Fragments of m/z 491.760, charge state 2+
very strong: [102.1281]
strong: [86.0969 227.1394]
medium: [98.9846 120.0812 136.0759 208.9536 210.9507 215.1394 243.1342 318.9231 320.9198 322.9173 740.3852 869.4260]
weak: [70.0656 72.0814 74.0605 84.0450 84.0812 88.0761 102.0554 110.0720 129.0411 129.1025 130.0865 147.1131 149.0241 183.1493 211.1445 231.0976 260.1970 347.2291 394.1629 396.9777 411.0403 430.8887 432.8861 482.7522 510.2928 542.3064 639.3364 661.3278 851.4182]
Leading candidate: LETEYSLK
Assignment confidence: very high, 99%
Mods: none
Backbone bonds with an ion: 7 of 7
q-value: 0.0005
Neutral mass: 981.505 Da
Labelled peaks:
74.0605: imm(T)
84.0450: imm(E-H2O)
84.0812: imm(K-NH3)
86.0969: imm(L/I)
102.0554: imm(E)
129.1025: y1-H2O
130.0865: y1-NH3
136.0759: imm(Y)
147.1131: y1
215.1394: a2
243.1342: b2
260.1970: y2
347.2291: y3
394.1629: TEY internal
482.7522: precursor-H2O++
510.2928: y4
639.3364: y5
740.3852: y6
851.4182: y7-H2O
869.4260: y7

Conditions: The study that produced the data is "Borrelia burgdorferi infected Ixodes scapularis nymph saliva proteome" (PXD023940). Experimental condition: organism: Ixodes scapularis; material: saliva. The protease here was trypsin. MS instrument: Q Exactive.